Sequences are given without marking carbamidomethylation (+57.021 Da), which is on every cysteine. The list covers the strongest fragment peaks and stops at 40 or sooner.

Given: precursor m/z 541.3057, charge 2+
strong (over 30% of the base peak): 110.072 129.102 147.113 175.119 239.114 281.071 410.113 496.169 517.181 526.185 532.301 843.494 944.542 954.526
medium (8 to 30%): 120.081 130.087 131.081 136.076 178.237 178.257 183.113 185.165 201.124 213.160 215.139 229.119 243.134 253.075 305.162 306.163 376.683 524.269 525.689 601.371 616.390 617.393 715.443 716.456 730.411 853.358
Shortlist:
  HTIEVIVDR (99%)
PTMs: none | Chemical formula: C47H80N14O15 | Calculated mass: 1080.5928 Da | Precursor mass error: +3.8 ppm | Backbone bonds with an ion: 5 of 8 | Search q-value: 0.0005 | Precursor neutral mass: 1080.597 Da
What each peak is:
- 175.119: y1
- 601.371: y5
- 730.411: y6
- 843.494: y7
- 944.542: y8
- 239.114: b2
- 532.301: precursor-H2O^2
- 110.072: imm H

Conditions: Sample: Moorella thermoacetica ATCC 39073. Recorded for this sample: strain: ATCC 39073. Proteins were proteolysed with trypsin. The mass spectrometer used was Orbitrap Fusion Lumos, with HCD as the fragmentation method.